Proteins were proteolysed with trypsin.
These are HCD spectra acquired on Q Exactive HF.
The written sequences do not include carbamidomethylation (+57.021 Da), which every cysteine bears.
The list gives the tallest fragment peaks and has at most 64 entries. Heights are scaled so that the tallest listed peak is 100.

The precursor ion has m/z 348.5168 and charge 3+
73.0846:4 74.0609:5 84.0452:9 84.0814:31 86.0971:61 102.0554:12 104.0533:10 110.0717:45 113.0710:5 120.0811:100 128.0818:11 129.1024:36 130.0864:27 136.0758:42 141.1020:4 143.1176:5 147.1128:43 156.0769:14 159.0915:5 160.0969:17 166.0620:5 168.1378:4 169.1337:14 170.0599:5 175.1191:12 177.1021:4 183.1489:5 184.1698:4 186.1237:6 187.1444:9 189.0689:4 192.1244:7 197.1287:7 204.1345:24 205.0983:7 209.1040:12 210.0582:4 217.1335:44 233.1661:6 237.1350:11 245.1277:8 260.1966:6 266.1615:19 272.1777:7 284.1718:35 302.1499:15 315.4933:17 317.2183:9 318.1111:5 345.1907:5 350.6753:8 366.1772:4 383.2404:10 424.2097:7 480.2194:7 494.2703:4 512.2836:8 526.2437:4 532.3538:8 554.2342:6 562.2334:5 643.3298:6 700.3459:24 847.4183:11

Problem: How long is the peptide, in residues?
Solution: Length: 9 residues.

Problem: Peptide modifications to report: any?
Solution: Nope.

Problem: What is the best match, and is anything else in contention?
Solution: VPFGMEVHK, probability 0.99

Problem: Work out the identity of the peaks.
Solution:
74.0609	y1++
84.0452	E-H2O immonium
84.0814	K-NH3 immonium
102.0554	E immonium
104.0533	M immonium
110.0717	H immonium
120.0811	F immonium
129.1024	y1-H2O
130.0864	y1-NH3
147.1128	y1
169.1337	a2
177.1021	internal FG-CO
189.0689	internal GM
192.1244	y3++
197.1287	b2
205.0983	internal FG
217.1335	internal PF-CO
237.1350	internal VH
245.1277	internal PF
266.1615	y2-H2O
284.1718	y2
302.1499	internal PFG
315.4933	y8+++
318.1111	internal GME
350.6753	y6++
366.1772	internal EVH
383.2404	y3
424.2097	y7++
494.2703	y4-H2O
512.2836	y4
562.2334	internal PFGME
643.3298	y5
700.3459	y6
847.4183	y7